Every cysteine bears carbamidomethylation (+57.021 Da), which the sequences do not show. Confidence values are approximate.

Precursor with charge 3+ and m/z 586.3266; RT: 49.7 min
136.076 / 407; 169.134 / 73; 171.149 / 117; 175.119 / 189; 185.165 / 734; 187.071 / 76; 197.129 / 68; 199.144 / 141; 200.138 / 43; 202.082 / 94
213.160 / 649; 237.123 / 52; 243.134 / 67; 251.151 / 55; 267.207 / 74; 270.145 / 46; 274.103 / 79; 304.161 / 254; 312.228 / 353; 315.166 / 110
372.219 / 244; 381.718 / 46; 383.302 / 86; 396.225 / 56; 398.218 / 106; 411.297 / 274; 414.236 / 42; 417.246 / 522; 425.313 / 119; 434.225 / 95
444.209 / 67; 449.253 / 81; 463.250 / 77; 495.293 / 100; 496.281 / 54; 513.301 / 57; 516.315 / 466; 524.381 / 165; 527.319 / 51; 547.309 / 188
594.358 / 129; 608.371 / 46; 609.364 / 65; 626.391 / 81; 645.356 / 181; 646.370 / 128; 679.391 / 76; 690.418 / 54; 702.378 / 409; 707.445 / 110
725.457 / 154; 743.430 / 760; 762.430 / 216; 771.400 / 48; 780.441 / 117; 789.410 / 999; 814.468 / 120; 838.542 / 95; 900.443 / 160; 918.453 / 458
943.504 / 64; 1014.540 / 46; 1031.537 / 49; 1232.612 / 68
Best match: LVVVISNIESGEVLER selected as M+1 [good, 85%]; alternatively something unlisted [speculative, 15%]
Chemical formula: C77H134N20O26
Cleavages seen: 13 of 15
Source protein: Mitotic spindle assembly checkpoint protein MAD2A (MAD2L1, Q13257)
Location: 84-99
Species: Homo sapiens
Peak identities:
* 171.149 = internal VV-CO
* 175.119 = y1
* 185.165 = a2
* 187.071 = internal GE
* 199.144 = internal VV
* 202.082 = internal SN
* 213.160 = b2
* 243.134 = internal IE
* 274.103 = internal ESG
* 304.161 = y2
* 312.228 = b3
* 315.166 = internal ISN
* 383.302 = a4
* 411.297 = b4
* 414.236 = internal VISN
* 417.246 = y3
* 444.209 = internal SNIE
* 516.315 = y4
* 524.381 = b5
* 645.356 = y5
* 702.378 = y6
* 707.445 = b7-H2O
* 725.457 = b7
* 771.400 = y7-H2O
* 789.410 = y7
* 838.542 = b8
* 900.443 = y8-H2O
* 918.453 = y8
* 1031.537 = y9
* 1232.612 = y11

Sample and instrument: Source species: Homo sapiens. The digesting enzyme was trypsin. Peptide fragmentation: HCD.